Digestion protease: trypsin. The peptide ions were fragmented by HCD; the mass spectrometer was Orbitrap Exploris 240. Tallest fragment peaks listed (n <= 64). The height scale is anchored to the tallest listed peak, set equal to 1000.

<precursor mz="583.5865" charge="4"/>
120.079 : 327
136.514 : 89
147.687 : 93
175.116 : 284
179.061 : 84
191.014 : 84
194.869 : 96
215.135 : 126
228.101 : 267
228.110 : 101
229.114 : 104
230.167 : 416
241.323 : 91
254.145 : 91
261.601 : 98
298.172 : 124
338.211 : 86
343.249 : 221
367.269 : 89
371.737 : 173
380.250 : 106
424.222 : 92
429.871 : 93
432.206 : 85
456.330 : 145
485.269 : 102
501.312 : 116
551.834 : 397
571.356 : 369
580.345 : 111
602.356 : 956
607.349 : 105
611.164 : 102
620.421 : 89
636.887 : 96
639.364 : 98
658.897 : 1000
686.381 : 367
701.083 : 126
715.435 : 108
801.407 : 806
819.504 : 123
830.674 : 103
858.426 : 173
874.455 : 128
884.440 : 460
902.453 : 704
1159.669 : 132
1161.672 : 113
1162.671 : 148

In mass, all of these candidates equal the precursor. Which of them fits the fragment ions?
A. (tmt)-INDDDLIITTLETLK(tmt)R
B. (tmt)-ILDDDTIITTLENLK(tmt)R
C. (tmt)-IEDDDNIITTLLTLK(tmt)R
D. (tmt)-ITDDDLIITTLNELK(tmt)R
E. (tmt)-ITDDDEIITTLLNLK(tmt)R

Choice B, (tmt)-ILDDDTIITTLENLK(tmt)R. How many b and y ions match? 2 for A, 12 for B, 2 for C, 7 for D and 3 for E.

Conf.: 99%
Explained peaks: 658.90 = y9^2, 602.36 = y8^2, 801.41 = b5, 902.45 = b6, 884.44 = b6-H2O, 230.17 = tag ion, 551.83 = y7^2, 571.36 = b3, 686.38 = b4, 175.12 = y1, 343.25 = b1, 371.74 = y4-NH3^2, 456.33 = b2, 874.46 = a6, 215.14 = int. TI, 501.31 = y6^2, 715.44 = y10^2, 380.25 = y4^2, 229.11 = int. LD